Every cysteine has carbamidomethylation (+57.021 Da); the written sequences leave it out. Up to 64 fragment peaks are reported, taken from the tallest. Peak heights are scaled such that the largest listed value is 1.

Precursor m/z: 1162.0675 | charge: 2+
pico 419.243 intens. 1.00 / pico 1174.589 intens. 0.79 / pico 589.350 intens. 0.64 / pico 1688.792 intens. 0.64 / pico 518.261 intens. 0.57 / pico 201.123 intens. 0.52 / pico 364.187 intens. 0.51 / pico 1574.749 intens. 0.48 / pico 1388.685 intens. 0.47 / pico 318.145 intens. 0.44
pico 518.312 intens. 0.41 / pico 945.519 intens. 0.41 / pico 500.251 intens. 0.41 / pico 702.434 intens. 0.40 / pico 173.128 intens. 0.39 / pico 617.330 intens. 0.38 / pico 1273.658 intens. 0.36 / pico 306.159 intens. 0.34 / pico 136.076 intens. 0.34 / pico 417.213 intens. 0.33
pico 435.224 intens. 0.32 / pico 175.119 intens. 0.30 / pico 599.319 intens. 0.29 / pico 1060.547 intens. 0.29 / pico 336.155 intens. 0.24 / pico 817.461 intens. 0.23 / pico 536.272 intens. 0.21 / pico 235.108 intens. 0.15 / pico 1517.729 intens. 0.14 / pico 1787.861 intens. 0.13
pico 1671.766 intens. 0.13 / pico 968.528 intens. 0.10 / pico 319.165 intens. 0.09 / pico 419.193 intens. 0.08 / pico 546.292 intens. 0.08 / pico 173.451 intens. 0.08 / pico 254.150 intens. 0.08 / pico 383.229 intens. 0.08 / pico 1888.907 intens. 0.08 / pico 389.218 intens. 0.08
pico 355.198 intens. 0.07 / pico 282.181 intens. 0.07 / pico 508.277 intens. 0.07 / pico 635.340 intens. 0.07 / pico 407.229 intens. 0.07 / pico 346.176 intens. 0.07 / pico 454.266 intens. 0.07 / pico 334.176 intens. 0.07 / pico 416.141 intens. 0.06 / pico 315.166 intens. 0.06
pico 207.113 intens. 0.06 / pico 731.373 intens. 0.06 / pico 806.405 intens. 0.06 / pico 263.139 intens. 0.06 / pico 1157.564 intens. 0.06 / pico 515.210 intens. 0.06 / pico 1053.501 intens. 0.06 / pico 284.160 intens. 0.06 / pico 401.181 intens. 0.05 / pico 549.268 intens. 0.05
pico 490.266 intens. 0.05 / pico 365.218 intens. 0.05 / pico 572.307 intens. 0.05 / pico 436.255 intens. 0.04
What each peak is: immonium Y at 136.076, a2 at 173.128, y1 at 175.119, b2 at 201.123, internal YA-CO at 207.113, internal YA at 235.108, internal VY at 263.139, y2 at 306.159, internal TVN at 315.166, internal YAT-H2O at 318.145, internal VYA at 334.176, internal YAT at 336.155, b3-H2O at 346.176, b3 at 364.187, a4 at 407.229, internal NGED at 416.141, b4-H2O at 417.213, y3 at 419.243, b4 at 435.224, a5 at 508.277, b5-H2O at 518.261, y4 at 518.312, b5 at 536.272, y5 at 589.350, b6-H2O at 617.330, b6 at 635.340, y6 at 702.434, b7-H2O at 731.373, b8 at 806.405, y7 at 817.461, y8 at 945.519, y19-NH3++ at 1053.501, y9 at 1060.547, y10-NH3 at 1157.564, y10 at 1174.589, y11 at 1273.658, y12 at 1388.685, y13 at 1517.729, y14 at 1574.749, y15-NH3 at 1671.766, y15 at 1688.792, y16 at 1787.861, y17 at 1888.907
Proposed sequence: TVYATVNGEDVNDQDIAVLMR
Posterior probability: 99%
Alternatives: n/a
Mods: none; Matched intensity: 86%; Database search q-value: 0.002; Measured neutral mass: 2322.120 Da; Cleavage: one end was not made by the enzyme; Residues the ladder does not order: T1-V2

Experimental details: Species in the dataset: Sulfurospirillum multivorans and Sulfurospirillum cavolei NBRC 109482. Sample conditions: material: cells; extract: crude extract, short SDS gel cleanup. Peptides were generated by digestion with trypsin. Spectra were acquired by HCD fragmentation; the instrument was Orbitrap Fusion.